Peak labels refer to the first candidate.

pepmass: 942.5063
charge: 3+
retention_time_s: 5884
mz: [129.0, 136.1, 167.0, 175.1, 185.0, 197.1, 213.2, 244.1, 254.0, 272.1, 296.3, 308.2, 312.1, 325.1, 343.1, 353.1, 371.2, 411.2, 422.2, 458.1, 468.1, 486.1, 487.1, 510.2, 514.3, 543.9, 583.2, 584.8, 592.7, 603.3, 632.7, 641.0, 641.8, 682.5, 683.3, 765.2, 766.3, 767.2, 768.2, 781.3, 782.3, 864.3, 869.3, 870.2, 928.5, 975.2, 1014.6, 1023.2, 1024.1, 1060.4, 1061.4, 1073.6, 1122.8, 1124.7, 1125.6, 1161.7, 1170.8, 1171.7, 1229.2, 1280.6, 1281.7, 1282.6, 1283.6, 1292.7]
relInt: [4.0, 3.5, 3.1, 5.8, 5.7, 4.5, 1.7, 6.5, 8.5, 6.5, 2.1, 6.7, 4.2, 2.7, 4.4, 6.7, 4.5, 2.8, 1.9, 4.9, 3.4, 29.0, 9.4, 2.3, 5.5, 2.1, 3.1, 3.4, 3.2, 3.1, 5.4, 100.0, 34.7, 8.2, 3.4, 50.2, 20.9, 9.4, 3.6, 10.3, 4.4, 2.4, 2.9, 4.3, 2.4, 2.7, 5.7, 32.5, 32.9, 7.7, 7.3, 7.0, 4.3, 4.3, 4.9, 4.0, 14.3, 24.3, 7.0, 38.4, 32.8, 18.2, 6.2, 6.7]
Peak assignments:
* 175.1 = y1+
* 514.3 = y4+
* 543.9 = y9++
* 1280.6 = y11+
* 641.0 = y11++
* 1023.2 = y18++
* 682.5 = y18+++
* 1170.8 = y21++
* 185.0 = b2+
* 272.1 = b3+
* 371.2 = b4+
* 486.1 = b5+
* 583.2 = b6+
* 781.3 = b8+
* 167.0 = b2-H2O+
* 254.0 = b3-H2O+
* 353.1 = b4-H2O+
* 468.1 = b5-H2O+
* 244.1 = a3+
* 343.1 = a4+
* 458.1 = a5+
* 487.1 = b5+ M+1
* 782.3 = b8+ M+1
* 1281.7 = y11+ M+1
Candidates, best first:
- PSSVDPVVPPIPMNDPPPGFRDILLR [high, 99%]
PTMs: none | Formula: C129H205N33O36S | Calculated monoisotopic mass: 2824.4946 Da | Share of listed intensity explained: 52% | Cleavages seen: 10 of 25 | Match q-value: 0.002 | Protein's organism: Xenopus laevis | Residues whose order the peaks leave open: P1-S2, P9-D15, P18-D22

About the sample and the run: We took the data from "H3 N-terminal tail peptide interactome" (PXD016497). Sample organism: Xenopus laevis. Recorded for this sample: material: egg extract; extract: biotinylated H3.3 N-terminal tail peptide pull-down, streptavidin beads. Proteolytic enzyme: trypsin. The instrument was Orbitrap Fusion, and the fragmentation method was HCD. Fragments were measured at unit resolution, so match them within 0.5 m/z.